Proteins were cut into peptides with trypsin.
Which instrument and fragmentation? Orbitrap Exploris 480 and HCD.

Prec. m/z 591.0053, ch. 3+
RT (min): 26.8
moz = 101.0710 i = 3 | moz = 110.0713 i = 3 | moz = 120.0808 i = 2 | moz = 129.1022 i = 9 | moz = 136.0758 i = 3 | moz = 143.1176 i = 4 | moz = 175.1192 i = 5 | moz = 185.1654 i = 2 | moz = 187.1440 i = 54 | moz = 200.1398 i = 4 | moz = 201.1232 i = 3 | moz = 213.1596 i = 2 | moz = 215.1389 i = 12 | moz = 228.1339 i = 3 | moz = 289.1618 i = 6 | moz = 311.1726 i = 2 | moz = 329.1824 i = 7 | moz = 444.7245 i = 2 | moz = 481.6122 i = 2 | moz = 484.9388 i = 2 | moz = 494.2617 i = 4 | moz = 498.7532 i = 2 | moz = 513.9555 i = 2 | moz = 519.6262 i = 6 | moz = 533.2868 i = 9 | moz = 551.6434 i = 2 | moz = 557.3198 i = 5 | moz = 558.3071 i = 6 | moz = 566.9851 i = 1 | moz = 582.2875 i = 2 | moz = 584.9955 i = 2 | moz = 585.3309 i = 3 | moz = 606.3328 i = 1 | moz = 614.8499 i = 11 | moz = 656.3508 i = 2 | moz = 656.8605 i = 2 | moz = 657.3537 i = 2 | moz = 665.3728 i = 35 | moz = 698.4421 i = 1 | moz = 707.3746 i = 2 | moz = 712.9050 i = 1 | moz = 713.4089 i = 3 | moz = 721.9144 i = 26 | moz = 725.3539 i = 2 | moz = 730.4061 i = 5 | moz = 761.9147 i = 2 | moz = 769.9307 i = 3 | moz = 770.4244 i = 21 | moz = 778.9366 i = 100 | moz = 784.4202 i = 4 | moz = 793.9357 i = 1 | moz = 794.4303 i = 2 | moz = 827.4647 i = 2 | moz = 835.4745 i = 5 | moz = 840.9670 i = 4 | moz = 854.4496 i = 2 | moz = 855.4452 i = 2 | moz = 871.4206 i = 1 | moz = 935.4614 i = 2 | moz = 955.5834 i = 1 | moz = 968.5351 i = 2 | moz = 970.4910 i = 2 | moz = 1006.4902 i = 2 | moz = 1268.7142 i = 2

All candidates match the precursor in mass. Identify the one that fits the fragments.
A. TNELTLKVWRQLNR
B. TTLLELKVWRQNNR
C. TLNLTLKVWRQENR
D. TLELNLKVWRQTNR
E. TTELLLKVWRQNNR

The answer is C, TLNLTLKVWRQENR. b and y ions matched to peaks: 3 for A, 4 for B, 12 for C, 5 for D and 4 for E.

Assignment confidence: 99%
Fragment assignments:
mz,ion
101.0710,immonium Q
175.1192,y_1
187.1440,a_2
200.1398,internal-LN-CO
215.1389,b_2
228.1339,internal-LN
289.1618,y_2
311.1726,b_3-H2O
329.1824,b_3
444.7245,y_6++
481.6122,y_11+++
494.2617,y_7++
519.6262,y_12+++
557.3198,y_13+++
558.3071,y_8++
584.9955,p-H2O+++
585.3309,p-NH3+++
606.3328,y_9-NH3++
614.8499,y_9++
656.8605,y_10-NH3++
665.3728,y_10++
712.9050,y_11-H2O++
721.9144,y_11++
769.9307,y_12-H2O++
770.4244,y_12-NH3++
778.9366,y_12++
835.4745,y_13++
871.4206,y_6-NH3
970.4910,y_7-NH3